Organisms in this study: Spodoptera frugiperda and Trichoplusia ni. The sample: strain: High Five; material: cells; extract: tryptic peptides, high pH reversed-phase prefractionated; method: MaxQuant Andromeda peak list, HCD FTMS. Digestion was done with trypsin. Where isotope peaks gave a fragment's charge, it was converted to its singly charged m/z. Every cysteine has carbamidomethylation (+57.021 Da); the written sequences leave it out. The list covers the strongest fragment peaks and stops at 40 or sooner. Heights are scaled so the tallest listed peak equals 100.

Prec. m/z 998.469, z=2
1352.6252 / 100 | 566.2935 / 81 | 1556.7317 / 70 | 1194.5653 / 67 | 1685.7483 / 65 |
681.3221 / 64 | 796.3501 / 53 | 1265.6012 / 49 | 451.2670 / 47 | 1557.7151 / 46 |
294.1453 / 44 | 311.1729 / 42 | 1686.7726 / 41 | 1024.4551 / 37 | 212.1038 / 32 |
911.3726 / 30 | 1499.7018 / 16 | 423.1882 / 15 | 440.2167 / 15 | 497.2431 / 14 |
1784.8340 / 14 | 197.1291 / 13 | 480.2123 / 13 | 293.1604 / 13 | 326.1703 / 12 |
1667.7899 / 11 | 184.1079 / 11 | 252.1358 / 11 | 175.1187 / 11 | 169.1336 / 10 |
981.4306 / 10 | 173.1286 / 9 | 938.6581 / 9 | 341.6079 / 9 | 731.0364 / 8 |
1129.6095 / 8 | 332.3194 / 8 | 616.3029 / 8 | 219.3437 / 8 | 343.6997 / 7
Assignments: int. PV-28 (169.13), y1 (175.12), a2 (184.11), int. PV (197.13), b2 (212.10), b3-18 (293.16), b3-17 (294.15), b3 (311.17), int. PVE (326.17), b4-17 (423.19), b4 (440.22), y3 (451.27), b5-17 (480.21), b5 (497.24), y4 (566.29), y5 (681.32), y6 (796.35), y7 (911.37), y8 (1024.46), y10 (1194.57), y11 (1265.60), y12 (1352.63), y13 (1499.70), y14 (1556.73), y15 (1685.75), y16 (1784.83)
Best match: NPVEGFSAGLIDDN[Deamidated]DIYR
ID confidence: very high
Mods: deamidation on N14 | Theoretical neutral mass: 1994.9222 Da | Intensity explained: 83% | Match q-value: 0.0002 | Neutral mass: 1994.923 Da | Stretches of unproven order: N1-P2, G9-L10, I16-Y17